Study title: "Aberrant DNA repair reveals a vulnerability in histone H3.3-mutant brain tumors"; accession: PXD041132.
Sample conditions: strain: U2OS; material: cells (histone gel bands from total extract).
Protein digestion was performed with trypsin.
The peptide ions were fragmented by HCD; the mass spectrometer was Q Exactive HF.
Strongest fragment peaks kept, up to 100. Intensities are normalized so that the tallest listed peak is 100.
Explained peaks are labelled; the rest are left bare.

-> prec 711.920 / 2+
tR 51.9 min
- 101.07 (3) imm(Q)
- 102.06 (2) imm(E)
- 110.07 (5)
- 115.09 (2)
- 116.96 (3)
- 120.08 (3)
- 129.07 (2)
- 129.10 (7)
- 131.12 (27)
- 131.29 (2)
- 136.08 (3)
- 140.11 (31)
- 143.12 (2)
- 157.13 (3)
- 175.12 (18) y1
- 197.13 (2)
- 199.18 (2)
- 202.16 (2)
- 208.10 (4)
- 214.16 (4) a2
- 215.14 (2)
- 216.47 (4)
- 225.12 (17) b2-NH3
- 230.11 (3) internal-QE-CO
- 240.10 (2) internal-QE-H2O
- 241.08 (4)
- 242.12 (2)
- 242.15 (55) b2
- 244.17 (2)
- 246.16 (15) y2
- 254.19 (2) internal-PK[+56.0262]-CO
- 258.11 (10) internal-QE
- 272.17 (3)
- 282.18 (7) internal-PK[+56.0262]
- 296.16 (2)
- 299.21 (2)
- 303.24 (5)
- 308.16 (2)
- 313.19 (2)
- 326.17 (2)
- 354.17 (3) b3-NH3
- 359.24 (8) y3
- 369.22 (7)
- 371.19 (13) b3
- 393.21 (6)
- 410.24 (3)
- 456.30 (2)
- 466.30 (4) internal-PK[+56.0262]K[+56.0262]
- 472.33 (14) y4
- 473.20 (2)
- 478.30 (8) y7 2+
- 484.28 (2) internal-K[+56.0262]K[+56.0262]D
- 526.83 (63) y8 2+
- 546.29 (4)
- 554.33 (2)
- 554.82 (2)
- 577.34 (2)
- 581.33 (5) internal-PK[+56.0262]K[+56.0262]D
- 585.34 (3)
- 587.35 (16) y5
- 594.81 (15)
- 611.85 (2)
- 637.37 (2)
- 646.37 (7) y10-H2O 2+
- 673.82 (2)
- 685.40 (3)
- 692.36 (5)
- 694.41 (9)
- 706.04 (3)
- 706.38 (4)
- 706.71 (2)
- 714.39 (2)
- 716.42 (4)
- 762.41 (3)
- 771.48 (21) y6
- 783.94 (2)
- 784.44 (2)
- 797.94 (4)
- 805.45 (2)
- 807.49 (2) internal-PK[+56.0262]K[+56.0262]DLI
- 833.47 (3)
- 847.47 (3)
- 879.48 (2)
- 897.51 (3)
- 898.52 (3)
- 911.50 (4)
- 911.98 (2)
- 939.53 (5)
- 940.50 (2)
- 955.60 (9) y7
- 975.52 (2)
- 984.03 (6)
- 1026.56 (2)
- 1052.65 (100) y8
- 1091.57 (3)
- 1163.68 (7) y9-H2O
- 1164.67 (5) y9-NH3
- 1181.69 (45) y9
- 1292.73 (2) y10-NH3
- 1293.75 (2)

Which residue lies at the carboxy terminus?
Arginine, symbol R.

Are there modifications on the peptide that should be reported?
Yes, namely propionylation on K5 and propionylation on K6.

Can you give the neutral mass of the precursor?
The value is 1421.825 Da, the product of (m/z − 1.00728) and 2.

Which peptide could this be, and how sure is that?
LQEPK[+56.0262]K[+56.0262]DLIAR (prob. 0.90)